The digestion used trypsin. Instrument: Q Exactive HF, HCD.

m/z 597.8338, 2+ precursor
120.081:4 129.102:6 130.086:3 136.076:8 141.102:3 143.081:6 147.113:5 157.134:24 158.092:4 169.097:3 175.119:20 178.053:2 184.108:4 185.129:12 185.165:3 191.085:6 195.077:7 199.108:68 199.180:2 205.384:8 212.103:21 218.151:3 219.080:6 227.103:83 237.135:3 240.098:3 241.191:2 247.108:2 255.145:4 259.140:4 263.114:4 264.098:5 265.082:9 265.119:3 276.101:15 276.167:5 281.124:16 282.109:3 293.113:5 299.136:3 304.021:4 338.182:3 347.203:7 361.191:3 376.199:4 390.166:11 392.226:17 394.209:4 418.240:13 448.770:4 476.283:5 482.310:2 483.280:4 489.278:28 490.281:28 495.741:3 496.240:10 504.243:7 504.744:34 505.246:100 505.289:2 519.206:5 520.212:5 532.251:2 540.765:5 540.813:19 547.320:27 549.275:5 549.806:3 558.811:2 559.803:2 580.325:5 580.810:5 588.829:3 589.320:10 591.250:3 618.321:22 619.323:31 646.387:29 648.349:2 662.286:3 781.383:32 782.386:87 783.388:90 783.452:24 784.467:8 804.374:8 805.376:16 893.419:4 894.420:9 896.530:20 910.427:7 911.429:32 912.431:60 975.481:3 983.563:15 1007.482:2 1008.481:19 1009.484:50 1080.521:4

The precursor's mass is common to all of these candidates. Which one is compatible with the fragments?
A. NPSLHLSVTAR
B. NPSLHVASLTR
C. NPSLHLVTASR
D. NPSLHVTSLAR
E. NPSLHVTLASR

Choose B, NPSLHVASLTR. Matching the b and y ions to the spectrum gives 12 for A, 15 for B, 11 for C, 13 for D and 13 for E.

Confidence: very strong
Fragment ions:
y1-17: 158.092
y1: 175.119
a2: 184.108
b2-17: 195.077
b2: 212.103
y2-17: 259.140
y2: 276.167
b3-18: 281.124
b3-17: 282.109
b3: 299.136
SLH internal: 338.182
y7^2+: 392.226
b4-18: 394.209
y8^2+: 448.770
y4: 476.283
y9-18^2+: 483.280
b5-17: 532.251
y10^2+: 540.813
y5: 547.320
b5: 549.275
p-18^2+: 588.829
p-17^2+: 589.320
y6: 646.387
b6: 648.349
y7: 783.452
y8: 896.530
y9: 983.563
Probable co-eluting peptide: LAPEYEAAATR, 2+, precursor 596.30. Ions: b2 185.129, y3 347.203, y4 418.240, y5 489.278, y6 618.321, y7 781.383, y8 910.427, y9 1007.482